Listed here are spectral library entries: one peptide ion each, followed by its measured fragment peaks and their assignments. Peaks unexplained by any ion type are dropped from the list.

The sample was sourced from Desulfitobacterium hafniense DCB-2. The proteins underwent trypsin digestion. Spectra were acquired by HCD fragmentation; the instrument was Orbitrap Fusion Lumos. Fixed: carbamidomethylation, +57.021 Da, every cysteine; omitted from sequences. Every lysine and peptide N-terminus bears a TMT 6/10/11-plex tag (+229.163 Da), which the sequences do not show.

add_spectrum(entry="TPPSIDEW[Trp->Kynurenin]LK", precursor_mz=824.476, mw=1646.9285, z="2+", productMz=[185.093,230.171,282.146,303.224,331.219,376.277,395.230,413.205,489.362,510.258,612.358,639.301,659.369,662.410,679.437,790.467,808.480,840.471,923.507,1036.591,1123.623,1159.598,1220.677,1317.729], RelativeIntensity=[7,100,10,38,46,36,6,11,24,14,7,6,27,14,23,6,27,6,29,10,18,8,26,47], annotation=["int(PS)","intact tag","int(PPS)","a1","b1","y1","int(PPSI)","int(PSID)","y2","int(PPSID)","b4","int(PPSIDE)","y9^2+","y3-NH3","y3","y4-H2O","y4","b6","y5","y6","y7","b8","y8","y9"])
Confidence in the match: fairly high, 90%